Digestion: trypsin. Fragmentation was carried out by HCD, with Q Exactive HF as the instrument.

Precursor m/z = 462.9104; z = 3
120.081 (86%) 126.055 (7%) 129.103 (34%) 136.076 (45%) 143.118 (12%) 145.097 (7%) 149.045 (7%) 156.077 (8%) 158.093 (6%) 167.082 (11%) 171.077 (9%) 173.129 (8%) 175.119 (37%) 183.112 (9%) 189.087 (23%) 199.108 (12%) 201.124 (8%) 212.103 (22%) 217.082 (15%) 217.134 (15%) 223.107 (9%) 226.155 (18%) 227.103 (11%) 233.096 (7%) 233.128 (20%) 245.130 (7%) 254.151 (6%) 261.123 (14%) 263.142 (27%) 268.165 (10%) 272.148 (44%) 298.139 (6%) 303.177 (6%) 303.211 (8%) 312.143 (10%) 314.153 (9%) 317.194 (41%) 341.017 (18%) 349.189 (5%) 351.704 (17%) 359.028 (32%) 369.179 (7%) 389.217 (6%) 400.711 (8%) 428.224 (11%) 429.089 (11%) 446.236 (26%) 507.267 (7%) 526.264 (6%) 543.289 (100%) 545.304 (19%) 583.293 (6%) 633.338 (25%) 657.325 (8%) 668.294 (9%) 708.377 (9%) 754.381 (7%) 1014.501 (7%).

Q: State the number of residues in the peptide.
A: Its length is 12 residues.

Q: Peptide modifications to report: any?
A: Nope.

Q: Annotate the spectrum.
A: 175.119 is y1+; 317.194 is y3+; 446.236 is y4+; 543.289 is y5+; 272.148 is y5++; 657.325 is y6+; 754.381 is y7+; 1014.501 is y9+; 245.130 is b2+; 633.338 is b5+; 158.093 is y1-NH3+; 428.224 is y4-H2O+; 526.264 is y5-NH3+; 263.142 is y5-H2O++; 369.179 is y7-NH3++; 217.134 is a2+; 199.108 is PE-CO internal; 212.103 is PN internal; 226.155 is PK internal; 227.103 is PE internal; 233.128 is PY-CO internal; 261.123 is PY internal; 298.139 is PEA internal; 389.217 is KPY internal; 120.081 is F immonium; 136.076 is Y immonium

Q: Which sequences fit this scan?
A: {"FPKPYPNPEAAR": 0.99}

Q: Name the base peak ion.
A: m/z 543.289 is labelled y5+, which refers to the last 5 residues (PEAAR), charge 1+.

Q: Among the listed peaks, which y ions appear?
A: y1, y3, y4, y5, y6, y7 and y9.

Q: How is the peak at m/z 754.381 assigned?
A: m/z 754.381 corresponds to y7+, i.e. the last 7 residues (PNPEAAR), charge 1+.

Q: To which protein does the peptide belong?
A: Cytochrome c1, heme protein, mitochondrial (Cyc1, Q9D0M3), residues 175 to 186.